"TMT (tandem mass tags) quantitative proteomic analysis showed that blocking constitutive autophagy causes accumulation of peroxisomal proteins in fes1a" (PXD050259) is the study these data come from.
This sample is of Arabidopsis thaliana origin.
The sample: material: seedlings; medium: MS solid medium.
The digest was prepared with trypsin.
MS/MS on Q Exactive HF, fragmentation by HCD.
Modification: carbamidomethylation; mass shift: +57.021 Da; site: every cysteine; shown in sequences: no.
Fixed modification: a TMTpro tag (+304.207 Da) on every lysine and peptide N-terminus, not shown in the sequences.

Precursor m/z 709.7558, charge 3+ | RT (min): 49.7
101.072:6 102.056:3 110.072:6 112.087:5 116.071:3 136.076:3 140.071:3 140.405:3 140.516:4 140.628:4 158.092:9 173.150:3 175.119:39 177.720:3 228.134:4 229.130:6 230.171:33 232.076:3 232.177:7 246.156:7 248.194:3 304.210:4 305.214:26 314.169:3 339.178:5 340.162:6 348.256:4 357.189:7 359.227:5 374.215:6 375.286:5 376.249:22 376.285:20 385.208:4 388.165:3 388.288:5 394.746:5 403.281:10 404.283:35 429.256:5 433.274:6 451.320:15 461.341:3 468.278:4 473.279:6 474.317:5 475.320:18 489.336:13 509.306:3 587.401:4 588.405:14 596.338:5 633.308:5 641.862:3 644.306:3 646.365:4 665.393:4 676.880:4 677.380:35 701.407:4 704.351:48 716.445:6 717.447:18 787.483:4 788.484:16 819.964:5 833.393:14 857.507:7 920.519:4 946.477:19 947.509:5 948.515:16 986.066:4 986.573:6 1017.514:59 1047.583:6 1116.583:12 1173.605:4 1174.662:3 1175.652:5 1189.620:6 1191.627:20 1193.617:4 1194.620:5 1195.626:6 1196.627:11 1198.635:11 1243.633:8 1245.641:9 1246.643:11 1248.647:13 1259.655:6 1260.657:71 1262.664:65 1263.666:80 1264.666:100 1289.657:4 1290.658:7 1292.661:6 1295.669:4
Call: AIPDGDKELEK
Certainty: 90%
Modified residues: only the fixed ones
Elemental formula: C76[13C]21H162N16[15N]6O29
Monoisotopic mass: 2126.2405 Da
Precursor mass error: +2.4 ppm
Matched intensity: 8%
Backbone bonds with an ion: 3 of 10
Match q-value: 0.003
Peak annotations:
305.214 → cleaved tag
376.249 → b1
451.320 → y1
489.336 → b2
819.964 → y9++
348.256 → a1
102.056 → immonium E
461.341 → a2